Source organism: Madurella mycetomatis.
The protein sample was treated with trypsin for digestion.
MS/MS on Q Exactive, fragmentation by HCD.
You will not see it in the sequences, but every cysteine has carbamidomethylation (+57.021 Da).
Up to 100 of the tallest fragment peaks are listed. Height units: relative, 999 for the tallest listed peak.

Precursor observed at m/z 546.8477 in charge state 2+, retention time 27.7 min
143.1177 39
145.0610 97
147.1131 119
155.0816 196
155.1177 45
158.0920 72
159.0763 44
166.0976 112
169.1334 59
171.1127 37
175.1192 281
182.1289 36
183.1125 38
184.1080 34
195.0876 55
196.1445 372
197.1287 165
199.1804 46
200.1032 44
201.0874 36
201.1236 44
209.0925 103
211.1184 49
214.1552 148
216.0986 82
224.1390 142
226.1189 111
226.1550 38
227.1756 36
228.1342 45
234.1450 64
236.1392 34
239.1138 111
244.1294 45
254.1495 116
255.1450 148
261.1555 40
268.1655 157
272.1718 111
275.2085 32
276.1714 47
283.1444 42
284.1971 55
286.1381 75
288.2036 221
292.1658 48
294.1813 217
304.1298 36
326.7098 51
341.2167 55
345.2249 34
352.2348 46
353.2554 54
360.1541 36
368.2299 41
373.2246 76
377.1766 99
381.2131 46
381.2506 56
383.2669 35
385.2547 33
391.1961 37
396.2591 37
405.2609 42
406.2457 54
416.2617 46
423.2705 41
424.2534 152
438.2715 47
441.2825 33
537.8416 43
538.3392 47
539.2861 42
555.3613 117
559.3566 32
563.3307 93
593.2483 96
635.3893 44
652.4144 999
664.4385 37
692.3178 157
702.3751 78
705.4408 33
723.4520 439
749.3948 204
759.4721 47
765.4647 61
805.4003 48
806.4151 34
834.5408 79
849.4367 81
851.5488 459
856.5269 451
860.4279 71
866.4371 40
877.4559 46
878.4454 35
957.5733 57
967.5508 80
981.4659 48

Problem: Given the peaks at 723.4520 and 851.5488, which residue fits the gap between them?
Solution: The gap amounts to 128.0968; the matching residue is lysine (K) at residue mass 128.0950.

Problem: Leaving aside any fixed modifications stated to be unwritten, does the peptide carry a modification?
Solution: None to report.

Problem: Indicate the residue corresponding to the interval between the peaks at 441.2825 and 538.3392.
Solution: Gap of 97.0567 observed, consistent with residue mass 97.0528 for proline (P).

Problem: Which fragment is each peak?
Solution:
175.1192 y1
272.1718 y2
385.2547 y3
555.3613 y5
652.4144 y6
326.7098 y6 2+
723.4520 y7
851.5488 y8
441.2825 b4
538.3392 b5
158.0920 y1-NH3
255.1450 y2-NH3
368.2299 y3-NH3
635.3893 y6-NH3
224.1390 b2-H2O
352.2348 b3-H2O
423.2705 b4-H2O
424.2534 b4-NH3
261.1555 b5-NH3 2+
214.1552 a2
537.8416 precursor-H2O 2+
226.1189 int. APG
268.1655 int. PGI
284.1971 int. GIL
381.2506 int. PGIL

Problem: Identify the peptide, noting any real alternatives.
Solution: QLKAPGILPR
Confidence in the match: 99%

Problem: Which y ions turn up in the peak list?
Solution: y1, y2, y3, y5, y6, y7 and y8.

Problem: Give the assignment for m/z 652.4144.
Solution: The peak at m/z 652.4144 is assigned to y6, which represents the last 6 residues (PGILPR), charge 1+.

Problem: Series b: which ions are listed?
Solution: b4 and b5.

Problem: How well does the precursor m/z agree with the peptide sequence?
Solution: That is an error of -0.6 ppm, since the calculated m/z is 546.8480.